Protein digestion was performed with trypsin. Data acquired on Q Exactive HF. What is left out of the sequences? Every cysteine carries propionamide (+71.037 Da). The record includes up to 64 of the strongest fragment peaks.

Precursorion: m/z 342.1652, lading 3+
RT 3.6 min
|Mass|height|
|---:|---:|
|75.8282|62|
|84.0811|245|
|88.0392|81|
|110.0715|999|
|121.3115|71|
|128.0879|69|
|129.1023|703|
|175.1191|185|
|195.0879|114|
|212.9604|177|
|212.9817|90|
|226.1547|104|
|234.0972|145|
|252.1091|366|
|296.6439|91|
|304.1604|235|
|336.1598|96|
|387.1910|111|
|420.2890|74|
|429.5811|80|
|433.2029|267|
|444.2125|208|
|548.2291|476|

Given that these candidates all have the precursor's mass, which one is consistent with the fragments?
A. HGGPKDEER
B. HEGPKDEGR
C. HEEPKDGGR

Choice A, HGGPKDEER. The matched b and y ions number 9 for A, 2 for B and 2 for C.

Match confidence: very high
Interpreted peaks: 84.0811 immonium K-NH3 | 88.0392 immonium D | 110.0715 immonium H | 175.1191 y(1) | 195.0879 b(2) | 226.1547 int(PK) | 234.0972 b(3)-H2O | 252.1091 b(3) | 296.6439 b(6)++ | 304.1604 y(2) | 336.1598 prec-H2O+++ | 387.1910 y(6)++ | 433.2029 y(3) | 444.2125 y(8)++ | 548.2291 y(4)